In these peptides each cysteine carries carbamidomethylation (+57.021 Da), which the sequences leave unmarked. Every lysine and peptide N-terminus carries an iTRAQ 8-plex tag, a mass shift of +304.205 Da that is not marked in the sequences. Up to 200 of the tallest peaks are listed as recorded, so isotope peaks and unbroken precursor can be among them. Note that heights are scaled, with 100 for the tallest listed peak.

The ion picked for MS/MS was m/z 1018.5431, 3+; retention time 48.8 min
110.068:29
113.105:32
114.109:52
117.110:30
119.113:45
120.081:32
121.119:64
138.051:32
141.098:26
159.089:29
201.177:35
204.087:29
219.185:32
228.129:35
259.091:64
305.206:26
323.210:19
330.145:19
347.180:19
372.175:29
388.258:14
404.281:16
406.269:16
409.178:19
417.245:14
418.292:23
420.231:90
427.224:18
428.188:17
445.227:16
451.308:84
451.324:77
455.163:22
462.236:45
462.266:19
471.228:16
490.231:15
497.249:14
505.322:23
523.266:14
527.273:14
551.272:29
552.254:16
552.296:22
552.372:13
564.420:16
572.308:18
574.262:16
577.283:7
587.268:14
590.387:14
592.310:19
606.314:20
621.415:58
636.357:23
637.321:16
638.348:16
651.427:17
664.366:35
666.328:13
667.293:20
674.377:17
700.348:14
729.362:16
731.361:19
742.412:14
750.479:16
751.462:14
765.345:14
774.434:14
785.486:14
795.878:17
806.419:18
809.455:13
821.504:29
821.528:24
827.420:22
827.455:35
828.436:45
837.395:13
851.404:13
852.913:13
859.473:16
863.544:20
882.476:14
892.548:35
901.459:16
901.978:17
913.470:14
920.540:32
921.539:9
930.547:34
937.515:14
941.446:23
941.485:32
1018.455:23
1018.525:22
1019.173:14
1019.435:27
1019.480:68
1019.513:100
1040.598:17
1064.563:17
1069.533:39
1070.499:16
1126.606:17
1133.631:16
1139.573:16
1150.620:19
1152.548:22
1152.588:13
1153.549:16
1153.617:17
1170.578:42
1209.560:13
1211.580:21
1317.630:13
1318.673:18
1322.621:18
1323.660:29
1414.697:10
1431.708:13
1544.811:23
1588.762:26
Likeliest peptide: DMLYNQTFNLDQVQFAAEGIK
How sure: secure, 99%
Modified residues: only the fixed ones; Precursor mass error: +9.3 ppm; Matched intensity: 28%; Cleavages seen: 14 of 20; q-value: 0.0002; Precursor neutral mass: 3052.607 Da; Order taken from the database: L10-F15, G19-I20
What each peak is:
451.324	y1
621.415	y3
750.479	y4
821.504	y5
892.548	y6
420.231	b1
551.272	b2
664.366	b3
827.420	b4
941.485	b5
1069.533	b6
1170.578	b7
1317.630	b8
1431.708	b9
1150.620	y8-NH3
1152.548	b7-H2O
636.357	a3
490.231	internal FNLD
113.105	tag reporter
114.109	tag reporter
117.110	tag reporter
119.113	tag reporter
121.119	tag reporter
1153.549	b7-H2O 13C

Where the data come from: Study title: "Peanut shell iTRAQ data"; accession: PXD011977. Species of origin: Arachis hypogaea. Recorded for this sample: run type: fraction series; material: shell; extract: high-pH reversed-phase peptide fraction; itraq channels: mixed treatment conditions. Peptides were produced with trypsin as the protease. What were the spectra measured on? TripleTOF 5600.